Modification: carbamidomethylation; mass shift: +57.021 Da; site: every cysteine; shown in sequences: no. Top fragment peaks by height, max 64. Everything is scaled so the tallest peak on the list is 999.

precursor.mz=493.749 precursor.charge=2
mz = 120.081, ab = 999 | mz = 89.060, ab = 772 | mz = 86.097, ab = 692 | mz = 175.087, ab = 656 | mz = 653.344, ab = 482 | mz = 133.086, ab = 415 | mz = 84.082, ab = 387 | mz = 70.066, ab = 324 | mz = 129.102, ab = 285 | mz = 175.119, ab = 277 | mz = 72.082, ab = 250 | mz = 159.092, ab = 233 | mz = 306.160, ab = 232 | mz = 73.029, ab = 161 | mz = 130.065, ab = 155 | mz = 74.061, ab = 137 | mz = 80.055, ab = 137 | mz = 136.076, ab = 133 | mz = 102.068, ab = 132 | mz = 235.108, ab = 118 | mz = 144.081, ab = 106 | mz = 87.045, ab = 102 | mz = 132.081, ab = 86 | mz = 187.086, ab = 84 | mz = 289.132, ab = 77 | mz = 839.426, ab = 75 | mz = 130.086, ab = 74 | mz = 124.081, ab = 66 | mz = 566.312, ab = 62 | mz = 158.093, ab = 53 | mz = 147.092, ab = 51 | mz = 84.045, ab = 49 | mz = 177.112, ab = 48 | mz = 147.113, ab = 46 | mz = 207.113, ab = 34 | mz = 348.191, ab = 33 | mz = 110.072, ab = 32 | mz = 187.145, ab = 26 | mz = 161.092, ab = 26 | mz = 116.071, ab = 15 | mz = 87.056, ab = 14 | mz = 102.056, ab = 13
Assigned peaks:
175.119 → y1 +R
306.160 → y2 +M
566.312 → y4 +FL
653.344 → y5 +S
839.426 → y6 +W
158.093 → y1-NH3
289.132 → y2-NH3
348.191 → internal SFL
86.097 → imm L/I
120.081 → imm F
159.092 → imm W
Potential peptides:
- FWSFLMR (confident, 99%)
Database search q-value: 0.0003
Measured neutral mass: 985.483 Da
Order taken from the database: F4-L5

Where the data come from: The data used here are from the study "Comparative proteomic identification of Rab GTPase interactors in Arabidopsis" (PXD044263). Sample organism: Arabidopsis thaliana. Conditions of this sample: strain: Col-0; material: roots; treatment: naphthyl acetic acid; dose: 5 µM; time: 3 days after treatment (17 days growth); medium: 0.3x Murashige and Skoog, 1% sucrose, liquid; extract: anti-GFP co-immunoprecipitation of crosslinked microsomes. The protein sample was treated with trypsin for digestion. Mass spectrometer used: Q Exactive.